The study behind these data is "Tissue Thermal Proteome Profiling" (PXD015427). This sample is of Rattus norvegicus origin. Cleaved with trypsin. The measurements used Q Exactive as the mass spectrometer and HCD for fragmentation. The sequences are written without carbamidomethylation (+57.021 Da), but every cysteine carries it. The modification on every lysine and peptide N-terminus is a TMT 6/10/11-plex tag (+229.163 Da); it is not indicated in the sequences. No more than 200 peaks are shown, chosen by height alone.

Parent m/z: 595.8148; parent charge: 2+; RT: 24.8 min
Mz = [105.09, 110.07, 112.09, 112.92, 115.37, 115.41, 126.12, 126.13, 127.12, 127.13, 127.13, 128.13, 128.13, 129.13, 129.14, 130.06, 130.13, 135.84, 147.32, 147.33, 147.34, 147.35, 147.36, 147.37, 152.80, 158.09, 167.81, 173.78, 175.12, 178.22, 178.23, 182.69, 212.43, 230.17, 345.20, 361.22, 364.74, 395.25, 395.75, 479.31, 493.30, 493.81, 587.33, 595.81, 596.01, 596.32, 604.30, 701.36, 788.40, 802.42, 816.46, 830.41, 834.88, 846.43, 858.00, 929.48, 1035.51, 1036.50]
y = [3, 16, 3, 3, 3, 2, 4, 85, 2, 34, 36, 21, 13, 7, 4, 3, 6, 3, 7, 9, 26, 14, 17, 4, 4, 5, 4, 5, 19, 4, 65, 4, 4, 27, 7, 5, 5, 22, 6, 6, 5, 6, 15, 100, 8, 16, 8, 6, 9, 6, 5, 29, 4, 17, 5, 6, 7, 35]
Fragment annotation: 175.12 y1 +R, 361.22 y3 +VS, 604.30 y5 +NE, 846.43 y7 +LE, 345.20 b1 +D, 587.33 b3 +LE, 701.36 b4 +N, 830.41 b5 +E, 929.48 b6 +V, 158.09 y1-NH3, 802.42 a5, 595.81 p++, 112.09 imm(R-NH3), 230.17 tag ion, 126.12 tag reporter, 126.13 tag reporter, 127.12 tag reporter, 127.13 tag reporter, 127.13 tag reporter, 128.13 tag reporter, 128.13 tag reporter, 129.13 tag reporter, 129.14 tag reporter, 130.13 tag reporter, 596.32 p++ 13C
Match: DLENEVSR, near certain, 99%
Molecular formula: C46[13C]4H84N13[15N]O19 | Calculated mass: 1189.6142 Da | Precursor error: +0.7 ppm | Bond coverage: 6 of 7 | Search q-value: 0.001 | Protein: Centriolin (Cntrl, A0A1B0GWU0) | Neutral mass: 1189.615 Da | Order taken from the database: L2-E3